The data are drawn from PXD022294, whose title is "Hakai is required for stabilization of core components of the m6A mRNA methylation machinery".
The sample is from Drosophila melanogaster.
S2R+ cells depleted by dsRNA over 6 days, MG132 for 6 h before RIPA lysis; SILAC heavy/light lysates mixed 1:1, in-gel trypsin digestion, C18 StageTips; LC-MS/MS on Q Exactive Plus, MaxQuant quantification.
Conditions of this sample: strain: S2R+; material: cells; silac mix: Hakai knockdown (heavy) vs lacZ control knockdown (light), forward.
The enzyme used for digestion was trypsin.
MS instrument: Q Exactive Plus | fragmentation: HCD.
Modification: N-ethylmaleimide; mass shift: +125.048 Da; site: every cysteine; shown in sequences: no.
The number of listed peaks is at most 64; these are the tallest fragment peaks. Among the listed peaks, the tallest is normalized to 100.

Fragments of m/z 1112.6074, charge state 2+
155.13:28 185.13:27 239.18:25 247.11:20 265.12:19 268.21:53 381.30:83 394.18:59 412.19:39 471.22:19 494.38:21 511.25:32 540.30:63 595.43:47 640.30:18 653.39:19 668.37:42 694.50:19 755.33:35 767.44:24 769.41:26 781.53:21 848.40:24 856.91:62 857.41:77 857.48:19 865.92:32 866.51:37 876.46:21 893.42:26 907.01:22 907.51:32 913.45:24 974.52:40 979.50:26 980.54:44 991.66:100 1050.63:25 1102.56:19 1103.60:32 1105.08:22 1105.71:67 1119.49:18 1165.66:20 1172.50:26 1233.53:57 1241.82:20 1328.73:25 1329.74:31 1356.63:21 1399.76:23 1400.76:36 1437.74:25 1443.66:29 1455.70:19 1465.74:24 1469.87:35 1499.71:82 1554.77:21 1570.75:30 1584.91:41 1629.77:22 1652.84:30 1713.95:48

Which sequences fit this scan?
* YTFVEDCK[Label:13C(6)15N(2)]NPLSVTILIK[Label:13C(6)15N(2)]: 99%

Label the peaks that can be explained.
y1 (155.13) | b2-18 (247.11) | b2 (265.12) | y2 (268.21) | y3 (381.30) | b3-18 (394.18) | b3 (412.19) | y4 (494.38) | b4 (511.25) | y5 (595.43) | b5 (640.30) | y6 (694.50) | b6 (755.33) | y7 (781.53) | b14-18(2+) (856.91) | b14-18(2+)+i (857.41) | y14(2+) (857.48) | b14(2+) (865.92) | y15(2+) (907.01) | y15(2+)+i (907.51) | b15-18(2+) (913.45) | y16(2+) (980.54) | y9 (991.66) | parent-18(2+) (1103.60) | y10 (1105.71) | b8 (1119.49) | b9 (1233.53) | y11 (1241.82) | b11 (1443.66) | y12 (1469.87) | y13 (1584.91) | b13 (1629.77) | y14 (1713.95)